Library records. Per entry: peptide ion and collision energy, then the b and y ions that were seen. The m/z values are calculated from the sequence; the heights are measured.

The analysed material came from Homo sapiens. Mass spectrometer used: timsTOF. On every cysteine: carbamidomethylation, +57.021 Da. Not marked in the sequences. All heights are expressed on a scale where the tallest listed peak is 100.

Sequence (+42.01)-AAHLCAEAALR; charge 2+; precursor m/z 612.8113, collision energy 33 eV
	322.151=100 (b3)
	866.383=77 (b8)
	595.266=72 (b5)
	435.235=60 (b4)
	903.472=50 (y8)
	430.277=48 (y4)
	1111.568=39 (y10)
	790.388=38 (y7)
	1040.531=38 (y9)
	630.357=33 (y6)

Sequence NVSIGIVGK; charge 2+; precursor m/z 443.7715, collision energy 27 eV
	673.424=100 (y7)
	586.392=69 (y6)
	473.308=60 (y5)
	303.203=25 (y3)
	772.493=18 (y8)
	214.119=14 (b2)
	471.256=13 (b5)
	584.340=9 (b6)
	416.287=6 (y4)

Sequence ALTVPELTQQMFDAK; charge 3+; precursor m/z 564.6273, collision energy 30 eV
	541.271=100 (y9^2+)
	333.177=97 (y3)
	434.205=97 (y7^2+)
	218.150=94 (y2)
	1081.589=87 (b10)
	1307.630=85 (y11)
	611.286=72 (y5)
	654.319=70 (y11^2+)
	724.424=62 (b7)
	1081.535=62 (y9)
	611.340=59 (b6)
	286.176=55 (b3)
	867.403=48 (y7)
	825.472=47 (b8)
	968.451=44 (y8)
	739.344=39 (y6)
	480.245=36 (y4)
	385.245=30 (b4)

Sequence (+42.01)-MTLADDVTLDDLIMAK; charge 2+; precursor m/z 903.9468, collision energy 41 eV
	574.254=100 (b5)
	459.227=85 (b4)
	462.274=70 (y4)
	388.190=67 (b3)
	1232.535=58 (b11)
	349.190=56 (y3)
	275.106=52 (b2)
	805.412=51 (y7)
	788.349=49 (b7)
	1002.481=45 (b9)
	1348.667=44 (y12)
	918.496=43 (y8)
	889.397=39 (b8)
	689.281=38 (b6)
	1019.544=36 (y9)
	1419.704=31 (y13)
	1118.613=28 (y10)

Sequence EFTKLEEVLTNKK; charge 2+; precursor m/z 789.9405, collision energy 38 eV
	831.493=100 (y7)
	490.298=64 (y4)
	702.451=48 (y6)
	378.166=46 (b3)
	748.388=43 (b6)
	976.499=40 (b8)
	619.345=37 (b5)
	1089.583=36 (b9)
	603.382=34 (y5)
	1073.620=27 (y9)
	877.430=26 (b7)

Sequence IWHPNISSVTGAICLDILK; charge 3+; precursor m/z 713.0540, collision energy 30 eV
	688.870=100 (b13^2+)
	517.775=49 (b9^2+)
	596.809=45 (b11^2+)
	437.757=42 (y7^2+)
	568.298=42 (b10^2+)
	761.409=38 (b6)
	761.423=35 (y6)
	324.666=32 (b5^2+)
	501.786=32 (y9^2+)
	473.276=31 (y8^2+)
	1135.589=31 (b10)
	373.281=30 (y3)
	632.328=28 (b12^2+)
	939.483=28 (b17^2+)
	1002.565=28 (y9)
	874.507=28 (y7)
	424.724=27 (b7^2+)
	552.310=27 (y10^2+)
	381.208=25 (b6^2+)
	935.473=21 (b8)
	468.240=20 (b8^2+)
	601.392=20 (y5)
	1263.648=20 (b12)
	488.308=20 (y4)
	945.544=19 (y8)
	260.197=18 (y2)
	300.171=17 (b2)
	688.876=17 (y13^2+)
	437.230=16 (b3)
	1034.542=15 (b9)
	1376.745=15 (y13)
	1103.613=14 (y10)
	381.215=13 (y6^2+)
	1192.611=13 (b11)
	648.325=12 (b5)
	848.441=9 (b7)
	768.885=9 (b14^2+)
	1376.732=6 (b13)

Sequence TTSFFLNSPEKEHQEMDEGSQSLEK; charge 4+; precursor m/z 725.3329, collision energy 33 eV
	877.426=100 (y8)
	691.362=90 (y6)
	691.335=74 (b12^2+)
	992.453=46 (y9)
	584.271=44 (b5)
	1101.484=42 (y19^2+)

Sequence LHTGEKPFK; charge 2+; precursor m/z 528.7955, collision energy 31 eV
	705.393=100 (y6)
	391.234=81 (y3)
	666.357=81 (b6)
	806.441=78 (y7)
	294.181=66 (y2)
	251.150=66 (b2)
	519.329=63 (y4)
	943.500=50 (y8)
	910.478=48 (b8)
	409.219=46 (b4)
	648.372=18 (y5)